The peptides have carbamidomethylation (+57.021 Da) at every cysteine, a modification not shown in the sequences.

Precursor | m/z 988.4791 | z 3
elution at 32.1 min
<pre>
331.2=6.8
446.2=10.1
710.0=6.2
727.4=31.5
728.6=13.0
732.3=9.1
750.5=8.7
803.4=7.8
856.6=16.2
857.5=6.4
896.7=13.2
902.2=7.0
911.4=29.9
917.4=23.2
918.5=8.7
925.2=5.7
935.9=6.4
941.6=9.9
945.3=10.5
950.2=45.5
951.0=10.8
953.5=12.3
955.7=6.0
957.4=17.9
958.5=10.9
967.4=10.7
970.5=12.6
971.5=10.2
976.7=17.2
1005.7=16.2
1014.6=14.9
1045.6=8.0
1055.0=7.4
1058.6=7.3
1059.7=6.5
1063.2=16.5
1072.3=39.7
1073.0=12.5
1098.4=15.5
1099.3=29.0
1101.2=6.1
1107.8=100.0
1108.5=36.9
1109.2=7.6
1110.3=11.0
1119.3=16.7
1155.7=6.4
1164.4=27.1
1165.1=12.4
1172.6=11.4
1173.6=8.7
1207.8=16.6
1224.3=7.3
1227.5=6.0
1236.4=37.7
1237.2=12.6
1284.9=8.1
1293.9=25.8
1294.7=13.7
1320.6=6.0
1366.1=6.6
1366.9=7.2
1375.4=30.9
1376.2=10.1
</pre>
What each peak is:
ion	m/z
y21++	1107.8
y18++	950.2
y20++	1072.3
y24++	1236.4
y7	727.4
y26++	1375.4
y22++	1164.4
y25++	1293.9
y26+++	917.4
y9	957.4
b21++	1119.3
y23++	1207.8
y20-H2O++	1063.2
y8	856.6
y19-H2O++	1005.7
y19++	1014.6
b16++	896.7
y7 iso1	728.6
b18++	953.5
y12	1172.6
b21-H2O++	1110.3
y9 iso1	958.5
y4	446.2
b7-H2O	732.3
b7	750.5
y12 iso1	1173.6
b20-H2O++	1045.6
b8-H2O	803.4
b20++	1055.0
b23++	1224.3
y10	1058.6
y3	331.2
y26-H2O++	1366.1
y8 iso1	857.5
y14++	710.0
b17++	925.2
Top candidate: ITYDGSIADEPHFVVM[Oxidation]GGTTEPIAN[Deamidated]ALK
Reliability: 0.95
PTMs: oxidation on M16 and deamidation on N25
Precursor mass error: -3.9 ppm
Bonds covered: 19 of 27
Protein match: Proteasome subunit alpha (prcA, P9WHU1)
Location: 141-168
Organism: Mycobacterium tuberculosis
Measured neutral mass: 2962.415 Da
Residues whose order the peaks leave open: I1-T2, P11-V14, V15-M16, P22-I23, A26-K28

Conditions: Source organism: Mycobacterium tuberculosis variant bovis BCG. Sample details: strain: BCG; material: membrane vesicles; extract: SDS-PAGE in-gel tryptic digest. Proteins were subjected to digestion with trypsin. Instrument for these spectra: LTQ Orbitrap Velos Pro. Expect fragment mass errors of up to 0.5 m/z.